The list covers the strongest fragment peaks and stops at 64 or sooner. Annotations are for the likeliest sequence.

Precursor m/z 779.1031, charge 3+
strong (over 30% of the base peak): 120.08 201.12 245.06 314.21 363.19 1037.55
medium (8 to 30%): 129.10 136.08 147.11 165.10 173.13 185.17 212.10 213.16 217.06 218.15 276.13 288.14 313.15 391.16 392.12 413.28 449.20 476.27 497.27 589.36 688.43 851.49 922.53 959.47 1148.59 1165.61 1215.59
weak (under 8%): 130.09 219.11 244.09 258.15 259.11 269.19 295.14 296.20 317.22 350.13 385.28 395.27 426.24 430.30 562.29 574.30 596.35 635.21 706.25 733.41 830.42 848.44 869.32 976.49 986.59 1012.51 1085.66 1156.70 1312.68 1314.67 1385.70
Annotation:
147.11 → y(1) +K
218.15 → y(2) +A
317.22 → y(3) +V
430.30 → y(4) +L
733.41 → y(7) +STD
848.44 → y(8) +D
976.49 → y(9) +Q
201.12 → b(2) +SL
314.21 → b(3) +L
413.28 → b(4) +V
129.10 → y(1)-H2O
130.09 → y(1)-NH3
830.42 → y(8)-H2O
959.47 → y(9)-NH3
1215.59 → y(12)-NH3
1385.70 → y(14)-NH3
296.20 → b(3)-H2O
395.27 → b(4)-H2O
173.13 → a(2)
385.28 → a(4)
295.14 → int PNT(-18.01)
Leading candidate: SLLVIPNT(-18.01)LAVNAAQDSTDLVAK (prob. 0.35)

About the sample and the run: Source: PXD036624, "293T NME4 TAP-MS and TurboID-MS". Taxonomy: Homo sapiens. The sample: strain: HEK293T; material: cells; treatment: bait: NME4. Digestion of the proteins employed trypsin. Spectra were acquired by HCD fragmentation; the instrument was Q Exactive HF.